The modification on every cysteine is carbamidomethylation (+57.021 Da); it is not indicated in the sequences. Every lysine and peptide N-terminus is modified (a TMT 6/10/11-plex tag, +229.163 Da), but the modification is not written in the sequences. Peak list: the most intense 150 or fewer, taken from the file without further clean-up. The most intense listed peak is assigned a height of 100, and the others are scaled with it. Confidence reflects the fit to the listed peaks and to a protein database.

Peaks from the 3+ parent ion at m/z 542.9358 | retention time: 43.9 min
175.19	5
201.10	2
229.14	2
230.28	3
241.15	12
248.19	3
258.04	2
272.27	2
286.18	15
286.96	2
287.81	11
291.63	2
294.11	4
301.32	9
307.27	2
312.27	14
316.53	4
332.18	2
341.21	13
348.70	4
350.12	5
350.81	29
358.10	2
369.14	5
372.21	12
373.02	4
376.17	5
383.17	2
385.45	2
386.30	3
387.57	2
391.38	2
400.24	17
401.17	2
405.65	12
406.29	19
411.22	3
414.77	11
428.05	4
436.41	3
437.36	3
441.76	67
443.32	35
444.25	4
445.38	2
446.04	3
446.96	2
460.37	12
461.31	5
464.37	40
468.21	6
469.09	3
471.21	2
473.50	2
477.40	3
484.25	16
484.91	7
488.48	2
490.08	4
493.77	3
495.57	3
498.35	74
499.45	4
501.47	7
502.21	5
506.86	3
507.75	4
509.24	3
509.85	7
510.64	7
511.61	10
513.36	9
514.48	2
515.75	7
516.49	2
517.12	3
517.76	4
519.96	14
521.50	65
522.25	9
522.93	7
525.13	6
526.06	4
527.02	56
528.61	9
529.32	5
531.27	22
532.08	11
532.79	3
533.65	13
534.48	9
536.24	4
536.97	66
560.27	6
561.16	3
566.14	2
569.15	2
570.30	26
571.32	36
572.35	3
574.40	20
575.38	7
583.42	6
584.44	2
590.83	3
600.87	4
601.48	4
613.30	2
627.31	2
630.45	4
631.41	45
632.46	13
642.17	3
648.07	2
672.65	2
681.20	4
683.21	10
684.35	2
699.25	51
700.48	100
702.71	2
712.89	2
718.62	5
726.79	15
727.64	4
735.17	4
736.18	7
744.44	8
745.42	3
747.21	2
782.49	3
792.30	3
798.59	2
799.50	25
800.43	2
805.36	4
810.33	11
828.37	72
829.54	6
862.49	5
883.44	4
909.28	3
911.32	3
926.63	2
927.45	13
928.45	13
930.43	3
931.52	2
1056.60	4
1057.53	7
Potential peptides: {"AAAQEVEEEEHR": "firm"}
Molecular formula: C64[13C]4H108N19[15N]O26
Precursor mass error: +0.5 ppm
Matched intensity: 39%
Cleavages seen: 10 of 11
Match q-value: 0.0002
Protein: MFS-type transporter (PAPYR_1197, A0ABQ8UUJ7)
Residues: 203-214
Organism: Paratrimastix pyriformis
Observed mass: 1625.786 Da
Order taken from the database: none
Explained peaks:
  175.19 y1
  301.32 b1
  312.27 y2
  372.21 b2
  373.02 b2+i
  400.24 b6^2
  414.77 y6^2
  443.32 b3
  444.25 b3+i
  464.37 y7^2
  519.96 y8-H2O^2
  536.97 p-H2O^3
  570.30 y4
  571.32 b4
  572.35 b4+i
  699.25 y5
  700.48 b5
  726.79 b11^2
  799.50 b6
  800.43 b6+i
  810.33 y6-H2O
  828.37 y6
  829.54 y6+i
  927.45 y7
  1057.53 b8

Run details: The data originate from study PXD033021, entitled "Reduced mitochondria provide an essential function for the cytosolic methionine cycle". Sample species: Paratrimastix pyriformis. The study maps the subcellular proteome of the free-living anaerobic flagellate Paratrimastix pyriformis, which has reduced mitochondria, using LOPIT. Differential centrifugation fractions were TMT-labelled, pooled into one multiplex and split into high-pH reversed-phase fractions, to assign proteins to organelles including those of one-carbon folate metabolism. The sample: material: cells; tmt channels: differential centrifugation subcellular fractions (LOPIT). Cleaved with trypsin. Acquisition details: instrument Orbitrap Fusion, fragmentation CID. The fragment scans are low resolution (about ±0.5 m/z).